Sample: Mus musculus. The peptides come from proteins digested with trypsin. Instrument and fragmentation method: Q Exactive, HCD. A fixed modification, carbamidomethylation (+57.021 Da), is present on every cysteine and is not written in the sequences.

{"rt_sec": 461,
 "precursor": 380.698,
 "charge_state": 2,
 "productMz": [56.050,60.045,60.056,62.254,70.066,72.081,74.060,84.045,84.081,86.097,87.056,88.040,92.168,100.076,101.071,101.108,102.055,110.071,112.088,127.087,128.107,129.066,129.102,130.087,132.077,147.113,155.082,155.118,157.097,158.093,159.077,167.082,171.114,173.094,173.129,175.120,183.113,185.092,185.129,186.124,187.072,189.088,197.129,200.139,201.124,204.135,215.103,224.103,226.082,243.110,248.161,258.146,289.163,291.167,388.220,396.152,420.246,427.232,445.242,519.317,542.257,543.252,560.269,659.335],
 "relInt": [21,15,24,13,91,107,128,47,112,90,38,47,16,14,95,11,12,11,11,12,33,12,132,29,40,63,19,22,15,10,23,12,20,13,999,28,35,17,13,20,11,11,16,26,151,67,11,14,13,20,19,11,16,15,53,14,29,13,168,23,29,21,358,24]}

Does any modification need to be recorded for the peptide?
No modification to report.

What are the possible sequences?
TVDGPSGK
Probability: 99%

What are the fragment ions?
[(147.11, "y1"), (204.14, "y2"), (291.17, "y3"), (388.22, "y4"), (445.24, "y5"), (560.27, "y6"), (659.34, "y7"), (201.12, "b2"), (129.10, "y1-H2O"), (130.09, "y1-NH3"), (186.12, "y2-H2O"), (427.23, "y5-H2O"), (542.26, "y6-H2O"), (183.11, "b2-H2O"), (74.06, "a1"), (173.13, "a2"), (127.09, "int. GP-CO"), (155.08, "int. GP"), (157.10, "int. PS-CO"), (167.08, "int. PS-H2O"), (185.09, "int. PS"), (215.10, "int. VD"), (60.05, "immonium S"), (70.07, "immonium P"), (72.08, "immonium V"), (84.08, "immonium K-NH3"), (88.04, "immonium D"), (101.11, "immonium K")]